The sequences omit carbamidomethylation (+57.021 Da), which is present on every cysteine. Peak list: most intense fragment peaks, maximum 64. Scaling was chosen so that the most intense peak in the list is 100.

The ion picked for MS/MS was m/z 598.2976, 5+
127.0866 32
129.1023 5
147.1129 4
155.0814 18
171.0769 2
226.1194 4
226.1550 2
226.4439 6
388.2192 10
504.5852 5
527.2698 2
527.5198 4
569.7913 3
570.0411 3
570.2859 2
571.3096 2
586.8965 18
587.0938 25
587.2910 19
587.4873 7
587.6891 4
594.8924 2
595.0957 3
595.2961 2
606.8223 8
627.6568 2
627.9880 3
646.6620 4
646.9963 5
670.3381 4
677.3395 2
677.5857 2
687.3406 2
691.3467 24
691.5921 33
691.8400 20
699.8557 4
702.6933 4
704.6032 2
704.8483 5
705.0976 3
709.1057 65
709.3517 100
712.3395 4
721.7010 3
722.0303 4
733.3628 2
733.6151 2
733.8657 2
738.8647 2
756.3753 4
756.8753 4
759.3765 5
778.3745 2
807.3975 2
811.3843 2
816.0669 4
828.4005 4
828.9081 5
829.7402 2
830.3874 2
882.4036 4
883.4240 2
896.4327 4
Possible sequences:
* GPAGERGSP[+15.9949]GPAGPKGSP[+15.9949]GEAGRP[+15.9949]GEAGLP[+15.9949]GAK (0.70)
Marked peaks: a2 127.0866, y1-H2O 129.1023, y1 147.1129, b2 155.0814, b3 226.1194, y4 388.2192, y16^3 504.5852, y12^2 571.3096, y32^5 586.8965, y32^5 13C 587.0938, y32^5 13C2 587.2910, y32^5 13C3 587.4873, prec-NH3^5 594.8924, prec-NH3^5 13C 595.0957, y19^3 595.2961, y13^2 606.8223, y20^3 627.6568, y20^3 13C 627.9880, y21^3 646.6620, y21^3 13C 646.9963, y22^3 670.3381, b23^3 687.3406, y15-NH3^2 691.3467, y15^2 699.8557, y23^3 702.6933, b8 712.3395, y24^3 721.7010, y24^3 13C 722.0303, b17^2 738.8647, y16^2 756.3753, y16^2 13C 756.8753, y25^3 759.3765, y27^3 807.3975, y18^2 828.4005, y18^2 13C 828.9081, b28^3 829.7402, b10 882.4036

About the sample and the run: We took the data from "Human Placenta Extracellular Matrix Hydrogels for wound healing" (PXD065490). Source species: Homo sapiens. Experimental condition: material: decellularized placental extracellular matrix. Digestion: trypsin. The instrument used was Orbitrap Exploris 480.